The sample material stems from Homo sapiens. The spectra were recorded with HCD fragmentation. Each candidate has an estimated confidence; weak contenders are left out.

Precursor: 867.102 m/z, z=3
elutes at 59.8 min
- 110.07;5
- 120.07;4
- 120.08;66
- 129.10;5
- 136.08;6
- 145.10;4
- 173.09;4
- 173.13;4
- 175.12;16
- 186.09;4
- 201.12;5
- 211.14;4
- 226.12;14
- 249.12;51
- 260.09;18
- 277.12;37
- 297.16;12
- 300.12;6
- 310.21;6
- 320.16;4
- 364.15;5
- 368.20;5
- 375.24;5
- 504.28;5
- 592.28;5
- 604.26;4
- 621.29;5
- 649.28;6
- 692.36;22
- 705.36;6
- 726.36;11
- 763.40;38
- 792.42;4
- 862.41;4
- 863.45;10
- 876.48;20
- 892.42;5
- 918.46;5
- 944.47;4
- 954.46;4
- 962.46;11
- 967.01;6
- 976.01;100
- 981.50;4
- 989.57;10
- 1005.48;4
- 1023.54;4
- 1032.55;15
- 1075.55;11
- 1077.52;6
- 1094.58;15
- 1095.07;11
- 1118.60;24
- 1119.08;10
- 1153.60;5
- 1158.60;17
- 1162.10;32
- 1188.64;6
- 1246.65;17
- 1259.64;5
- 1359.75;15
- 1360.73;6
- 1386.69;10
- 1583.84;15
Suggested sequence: FESGDLPQAASHLQELLASTESIR - confident
Explained intensity: 76% | Observed mass: 2598.284 Da
Labelled peaks: 976.01: y18^2+, 120.08: F immonium, 249.12: a2, 763.40: y7, 277.12: b2, 1162.10: y22^2+, 1118.60: y10, 692.36: y6, 876.48: y8, 260.09: int(SGD), 1246.65: y11, 175.12: y1, 1032.55: y19^2+, 1583.84: y14, 1359.75: y12, 226.12: int(PQ), 297.16: int(PQA), 863.45: y16^2+, 989.57: y9, 649.28: b6, 967.01: y18-18^2+, 201.12: int(SI), 368.20: int(PQAA), 375.24: y3, 592.28: int(PQAASH), 364.15: b3, 1153.60: y22-17^2+, 110.07: H immonium, 504.28: y4, 621.29: a6, 954.46: b18^2+, 173.13: int(SI-28), 211.14: int(LP), 792.42: y14^2+, 862.41: b16^2+, 1023.54: y19-18^2+